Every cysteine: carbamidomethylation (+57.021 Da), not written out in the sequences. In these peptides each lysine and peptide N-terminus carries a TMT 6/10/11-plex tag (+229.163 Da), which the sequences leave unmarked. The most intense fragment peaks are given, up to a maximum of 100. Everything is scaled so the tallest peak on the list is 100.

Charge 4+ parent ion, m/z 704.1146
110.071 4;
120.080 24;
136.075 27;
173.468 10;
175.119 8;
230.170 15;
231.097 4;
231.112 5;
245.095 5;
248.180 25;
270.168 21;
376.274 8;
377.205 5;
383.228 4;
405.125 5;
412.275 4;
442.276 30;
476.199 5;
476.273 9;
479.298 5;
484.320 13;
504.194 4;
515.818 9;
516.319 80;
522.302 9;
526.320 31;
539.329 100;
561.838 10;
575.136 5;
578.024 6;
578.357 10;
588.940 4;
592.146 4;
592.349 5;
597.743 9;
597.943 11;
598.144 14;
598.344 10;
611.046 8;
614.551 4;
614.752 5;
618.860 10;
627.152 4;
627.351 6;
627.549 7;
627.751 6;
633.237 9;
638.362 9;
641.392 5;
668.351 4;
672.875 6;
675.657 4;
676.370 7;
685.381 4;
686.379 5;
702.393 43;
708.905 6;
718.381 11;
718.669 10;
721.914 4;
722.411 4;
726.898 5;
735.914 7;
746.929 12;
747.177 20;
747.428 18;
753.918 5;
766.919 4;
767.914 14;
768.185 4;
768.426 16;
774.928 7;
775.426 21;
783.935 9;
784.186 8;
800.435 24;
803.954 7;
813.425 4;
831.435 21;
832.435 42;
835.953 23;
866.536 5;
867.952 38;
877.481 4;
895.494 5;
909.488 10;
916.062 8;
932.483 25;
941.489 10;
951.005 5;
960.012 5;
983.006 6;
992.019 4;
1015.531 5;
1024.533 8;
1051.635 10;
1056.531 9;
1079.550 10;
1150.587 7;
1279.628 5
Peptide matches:
  M(+15.99)VPTKPM(+15.99)CVEAFTEYPPLGR (confident, 99%)
Modifications: oxidation on M1 and oxidation on M7
Chemical formula: C120[13C]8H203N27[15N]2O35S3
Mass error: -2.7 ppm
From protein: Elongation factor 1-alpha (CTHT_0012210, G0S136)
Residues the ladder does not order: P3-K5, P6-M7, P17-G19
Fragment ions: 120.080: immonium F, 136.075: immonium Y, 175.119: y1, 230.170: cleaved tag, 231.097: internal TE, 245.095: internal PM(+15.99), 270.168: y5++, 377.205: b1, 405.125: internal PM(+15.99)C, 412.275: b2-CH4SO, 442.276: y4, 476.273: b2, 504.194: internal PM(+15.99)CV, 516.319: b5++, 522.302: y5-NH3, 539.329: y5, 633.237: internal PM(+15.99)CVE, 638.362: b7++, 702.393: y6, 718.381: b8++, 767.914: b9++, 813.425: y7-H2O, 831.435: y7, 832.435: b10++, 867.952: b11++, 932.483: y8, 941.489: b12++, 983.006: b13-H2O++, 992.019: b13++, 1056.531: b14++, 1079.550: y9, 1150.587: y10, 1279.628: y11

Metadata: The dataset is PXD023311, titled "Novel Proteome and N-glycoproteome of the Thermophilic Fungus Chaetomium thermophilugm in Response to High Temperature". Origin (species): Thermochaetoides thermophila. Conditions of this sample: strain: CGMCC 3.17990; material: mycelium; medium: CCM medium; time: 3 days growth; temperature: 30, 50 and 55 °C mixed in one TMT set; fraction: 16. Digestion of the proteins employed trypsin. Spectra were recorded on Q Exactive Plus using HCD fragmentation.